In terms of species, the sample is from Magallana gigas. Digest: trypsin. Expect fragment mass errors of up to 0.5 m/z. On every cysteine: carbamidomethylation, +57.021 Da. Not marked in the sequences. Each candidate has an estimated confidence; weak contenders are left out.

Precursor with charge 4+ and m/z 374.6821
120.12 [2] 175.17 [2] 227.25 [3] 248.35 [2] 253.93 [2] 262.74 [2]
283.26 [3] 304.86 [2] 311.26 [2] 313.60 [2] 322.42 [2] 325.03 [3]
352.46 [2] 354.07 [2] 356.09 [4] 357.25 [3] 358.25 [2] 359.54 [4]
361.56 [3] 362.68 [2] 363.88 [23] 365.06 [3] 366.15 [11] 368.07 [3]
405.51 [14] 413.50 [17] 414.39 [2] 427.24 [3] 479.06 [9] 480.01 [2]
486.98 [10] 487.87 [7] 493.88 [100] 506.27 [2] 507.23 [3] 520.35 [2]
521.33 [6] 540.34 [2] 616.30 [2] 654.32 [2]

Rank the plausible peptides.
QHEEFVWLHDR
Posterior probability: 99%

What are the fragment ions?
| m/z | ion |
|---|---|
| 262.74 | b4++ |
| 363.88 | y5++ |
| 413.50 | y6++ |
| 427.24 | y3+ |
| 479.06 | b7++ |
| 486.98 | y7++ |
| 507.23 | b4-NH3+ |

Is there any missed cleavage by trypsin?
No, none.

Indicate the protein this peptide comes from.
Sorting nexin (CGI_10006896, K1PEW1), residues 70 to 80.